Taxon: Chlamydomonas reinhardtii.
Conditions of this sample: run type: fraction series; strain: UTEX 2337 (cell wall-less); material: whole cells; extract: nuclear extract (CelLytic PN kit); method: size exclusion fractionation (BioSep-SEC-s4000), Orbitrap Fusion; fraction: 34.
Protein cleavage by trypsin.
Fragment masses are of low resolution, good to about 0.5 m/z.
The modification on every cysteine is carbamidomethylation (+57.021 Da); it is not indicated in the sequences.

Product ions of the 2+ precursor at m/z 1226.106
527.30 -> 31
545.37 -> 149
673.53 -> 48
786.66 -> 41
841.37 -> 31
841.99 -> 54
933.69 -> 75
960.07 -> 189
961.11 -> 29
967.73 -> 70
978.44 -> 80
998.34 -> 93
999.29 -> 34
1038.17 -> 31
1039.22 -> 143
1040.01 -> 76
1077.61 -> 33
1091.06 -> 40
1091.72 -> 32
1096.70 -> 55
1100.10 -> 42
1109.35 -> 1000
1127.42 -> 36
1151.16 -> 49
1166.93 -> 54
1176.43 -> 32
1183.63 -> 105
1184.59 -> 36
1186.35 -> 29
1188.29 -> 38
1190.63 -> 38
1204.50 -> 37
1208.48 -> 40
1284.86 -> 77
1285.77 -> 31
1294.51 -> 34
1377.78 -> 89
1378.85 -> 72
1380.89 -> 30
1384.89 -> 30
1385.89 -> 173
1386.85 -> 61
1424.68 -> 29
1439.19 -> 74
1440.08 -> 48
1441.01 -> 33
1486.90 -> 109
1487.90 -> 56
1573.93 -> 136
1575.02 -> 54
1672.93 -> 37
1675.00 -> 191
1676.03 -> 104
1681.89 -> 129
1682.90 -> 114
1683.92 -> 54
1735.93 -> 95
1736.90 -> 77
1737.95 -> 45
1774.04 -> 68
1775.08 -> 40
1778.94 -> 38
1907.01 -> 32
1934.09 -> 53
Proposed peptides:
1. AYPWCVTSTTTSYFLKPTVTK	0.99
Mods: only the fixed ones
Matched intensity: 56%
Cleavages seen: 15 of 20
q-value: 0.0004
Source protein: Uncharacterized protein (CHLRE_08g368850v5, A8J460)
Observed mass: 2450.197 Da
Interpreted peaks:
* 545.37 = y5
* 673.53 = y6
* 786.66 = y7
* 933.69 = y8
* 1096.70 = y9
* 1183.63 = y10
* 1284.86 = y11
* 1385.89 = y12
* 1486.90 = y13
* 1573.93 = y14
* 1675.00 = y15
* 1774.04 = y16
* 1934.09 = y17
* 967.73 = y17^2
* 1109.35 = y19^2
* 1190.63 = y20^2
* 1778.94 = b15
* 1907.01 = b16
* 527.30 = y5-H2O
* 1184.59 = y10 iso1
* 1285.77 = y11 iso1
* 1386.85 = y12 iso1
* 1487.90 = y13 iso1
* 1575.02 = y14 iso1
* 1676.03 = y15 iso1
* 1775.08 = y16 iso1